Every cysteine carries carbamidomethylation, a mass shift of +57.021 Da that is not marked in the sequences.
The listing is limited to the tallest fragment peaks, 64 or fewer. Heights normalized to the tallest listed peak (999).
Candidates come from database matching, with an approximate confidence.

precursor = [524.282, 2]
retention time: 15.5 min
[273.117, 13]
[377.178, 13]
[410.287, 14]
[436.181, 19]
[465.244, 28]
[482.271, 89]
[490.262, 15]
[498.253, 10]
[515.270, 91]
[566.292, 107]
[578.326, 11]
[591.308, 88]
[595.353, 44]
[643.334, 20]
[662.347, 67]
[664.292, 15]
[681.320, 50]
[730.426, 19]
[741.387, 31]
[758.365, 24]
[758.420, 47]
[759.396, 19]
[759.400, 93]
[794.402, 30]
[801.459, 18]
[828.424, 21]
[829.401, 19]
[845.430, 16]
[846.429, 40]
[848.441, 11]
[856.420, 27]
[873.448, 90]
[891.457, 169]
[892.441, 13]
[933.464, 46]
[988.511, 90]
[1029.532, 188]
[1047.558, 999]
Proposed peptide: RPLDIYDR
Reliability: 0.99
Modified residues: none; Intensity explained: 66%; Backbone bonds with an ion: 7 of 7; From protein: YLP motif-containing protein 1 (Ylpm1, D3YWX2); Location: 1290-1297; Organism: Mus musculus; Measured neutral mass: 1046.549 Da; Order not fixed by the main ion series: none
Fragment matches:
566.292 → y(4)
681.320 → y(5)
794.402 → y(6)
891.457 → y(7)
482.271 → b(4)
595.353 → b(5)
758.420 → b(6)
873.448 → b(7)
273.117 → y(2)-NH3
436.181 → y(3)-NH3
664.292 → y(5)-NH3
465.244 → b(4)-NH3
578.326 → b(5)-NH3
741.387 → b(6)-NH3
856.420 → b(7)-NH3
730.426 → a(6)
1047.558 → precursor

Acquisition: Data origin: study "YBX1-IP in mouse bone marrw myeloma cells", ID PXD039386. organism=Mus musculus. Experimental condition: material: bone marrow myeloma cells; treatment: immunoprecipitation with anti-YBX1 antibody; extract: YBX1 immunoprecipitate, in-gel trypsin digest. The protease used was trypsin. Tandem mass spectra were obtained on Q Exactive HF by means of CID fragmentation.